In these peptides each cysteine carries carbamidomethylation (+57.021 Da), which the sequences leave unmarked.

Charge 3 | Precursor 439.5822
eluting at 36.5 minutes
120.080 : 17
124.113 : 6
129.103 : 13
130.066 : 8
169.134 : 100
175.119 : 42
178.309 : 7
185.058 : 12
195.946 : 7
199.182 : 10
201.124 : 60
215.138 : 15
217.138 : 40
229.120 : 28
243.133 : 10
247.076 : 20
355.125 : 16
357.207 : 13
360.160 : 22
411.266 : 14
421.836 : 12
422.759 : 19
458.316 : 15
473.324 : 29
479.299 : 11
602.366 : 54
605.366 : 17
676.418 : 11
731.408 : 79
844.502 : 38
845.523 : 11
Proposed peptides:
1) LMDLLEEGLKR - very high, 99%
Modifications: none | Calculated monoisotopic mass: 1315.7170 Da | Mass error: +5.9 ppm | Backbone bonds with an ion: 6 of 10 | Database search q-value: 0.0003 | From protein: Arginine--tRNA ligase, cytoplasmic (Rars1, Q9D0I9) | Protein's organism: Mus musculus | Order taken from the database: L1-D3, G8-K10
Explained peaks: y1 175.12; y4 473.32; y5 602.37; y6 731.41; y7 844.50; y7²⁺ 422.76; y8²⁺ 479.30; b3 360.16; y6-H2O²⁺ 357.21; a2 217.14; int(DL-CO) 201.12; int(DL) 229.12; int(MD) 247.08

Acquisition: In terms of species, the sample is from Mus musculus. The study develops CoMetChem, combining metabolic labeling with [U-13C]-glucose and chemical acetylation with 13C4,D6-acetic anhydride, to measure site-specific histone lysine acetylation and deacetylation dynamics. Mouse macrophage cells were switched from unlabeled to labeled glucose and histones were collected at time points up to 24 h, with histone deacetylase inhibitors or DMSO control. The deposited runs cover a control time series. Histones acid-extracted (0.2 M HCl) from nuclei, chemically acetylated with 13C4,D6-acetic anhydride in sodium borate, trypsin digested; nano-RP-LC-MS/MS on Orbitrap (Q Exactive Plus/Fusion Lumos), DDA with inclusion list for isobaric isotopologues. Sample details: strain: RAW 264.7; material: histones from macrophage cell nuclei; extract: acid extraction, chemical acetylation with 13C4,D6-acetic anhydride, tryptic digest; method: nano-LC-MS/MS, Orbitrap, DDA with inclusion list. Enzyme used for proteolysis: trypsin. Fragmentation | HCD.